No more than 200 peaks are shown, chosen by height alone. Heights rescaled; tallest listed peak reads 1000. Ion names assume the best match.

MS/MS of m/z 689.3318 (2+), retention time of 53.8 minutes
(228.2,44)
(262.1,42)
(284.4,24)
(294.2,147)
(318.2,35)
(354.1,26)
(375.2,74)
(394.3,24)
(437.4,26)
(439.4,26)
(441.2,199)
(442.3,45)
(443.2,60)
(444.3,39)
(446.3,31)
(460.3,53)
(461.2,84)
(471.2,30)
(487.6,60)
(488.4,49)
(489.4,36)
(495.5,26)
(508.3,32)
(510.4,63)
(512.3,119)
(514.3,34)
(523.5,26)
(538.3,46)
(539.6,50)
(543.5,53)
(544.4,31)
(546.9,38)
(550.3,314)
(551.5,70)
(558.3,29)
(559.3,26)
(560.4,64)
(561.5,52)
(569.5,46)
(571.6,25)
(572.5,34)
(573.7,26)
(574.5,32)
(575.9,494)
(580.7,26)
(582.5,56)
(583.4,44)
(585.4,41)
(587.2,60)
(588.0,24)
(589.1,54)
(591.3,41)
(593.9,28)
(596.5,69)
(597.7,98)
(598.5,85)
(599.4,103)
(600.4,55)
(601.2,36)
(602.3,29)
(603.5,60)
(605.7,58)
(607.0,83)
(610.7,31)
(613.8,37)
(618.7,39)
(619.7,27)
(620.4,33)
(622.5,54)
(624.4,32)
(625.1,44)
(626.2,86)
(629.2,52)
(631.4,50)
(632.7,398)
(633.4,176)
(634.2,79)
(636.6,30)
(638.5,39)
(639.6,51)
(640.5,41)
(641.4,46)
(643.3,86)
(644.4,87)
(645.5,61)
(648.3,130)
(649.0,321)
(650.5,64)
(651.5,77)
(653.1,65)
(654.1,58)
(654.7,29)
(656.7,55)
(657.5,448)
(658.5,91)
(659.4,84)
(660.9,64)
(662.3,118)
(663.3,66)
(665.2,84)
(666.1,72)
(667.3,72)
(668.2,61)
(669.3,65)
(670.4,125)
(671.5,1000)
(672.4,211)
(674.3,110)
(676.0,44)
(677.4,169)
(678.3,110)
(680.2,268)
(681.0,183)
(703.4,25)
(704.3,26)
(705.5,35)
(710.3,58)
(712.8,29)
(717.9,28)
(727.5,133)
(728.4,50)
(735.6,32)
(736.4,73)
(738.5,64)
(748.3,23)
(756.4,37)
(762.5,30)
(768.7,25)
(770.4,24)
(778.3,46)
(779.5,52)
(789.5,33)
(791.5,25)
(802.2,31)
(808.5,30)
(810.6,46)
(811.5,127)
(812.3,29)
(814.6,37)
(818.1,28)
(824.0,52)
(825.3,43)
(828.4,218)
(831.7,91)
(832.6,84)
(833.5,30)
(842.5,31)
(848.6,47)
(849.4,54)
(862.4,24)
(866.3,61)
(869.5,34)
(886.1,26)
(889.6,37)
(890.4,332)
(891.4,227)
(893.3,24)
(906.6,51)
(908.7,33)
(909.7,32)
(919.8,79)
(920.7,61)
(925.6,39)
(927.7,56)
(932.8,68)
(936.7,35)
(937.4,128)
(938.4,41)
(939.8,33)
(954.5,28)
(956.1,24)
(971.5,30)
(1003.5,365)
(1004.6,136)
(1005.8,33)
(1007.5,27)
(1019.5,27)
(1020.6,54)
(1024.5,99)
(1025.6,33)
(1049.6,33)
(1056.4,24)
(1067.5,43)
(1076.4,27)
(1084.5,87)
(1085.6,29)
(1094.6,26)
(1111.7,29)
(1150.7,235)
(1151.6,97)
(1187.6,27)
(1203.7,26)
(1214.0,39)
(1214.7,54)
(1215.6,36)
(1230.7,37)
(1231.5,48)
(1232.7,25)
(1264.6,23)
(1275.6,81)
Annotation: y2 (294.2), y3 (441.2), y4 (512.3), y5 (599.4), y6 (727.5), y7 (890.4), y8 (1003.5), y9 (1150.7), y9++ (575.9), y10 (1264.6), y10++ (632.7), b2 (228.2), b3 (375.2), b7 (866.3), b8 (937.4), b9 (1084.5), b4-NH3 (471.2), b7-NH3 (849.4), a4 (460.3), precursor-H2O++ (680.2), y3 13C (442.3), y6 13C (728.4), y7 13C (891.4), b8 13C (938.4), y8 13C (1004.6), b9 13C (1085.6), y9 13C (1151.6)
Candidates:
#1 INM(+15.99)IM(+31.99)QSAFFK	90%
PTMs: oxidation on M3 and dioxidation on M5
Molecular formula: C61H96N14O18S2
Error: +1.6 ppm
Explained intensity: 27%
Observed mass: 1376.649 Da

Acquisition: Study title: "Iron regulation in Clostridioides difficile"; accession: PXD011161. The biological source of the sample is Clostridioides difficile 050-P50-2011. The protease here was trypsin. Data were collected with CID fragmentation on LTQ Orbitrap Elite. Expect fragment mass errors of up to 0.5 m/z.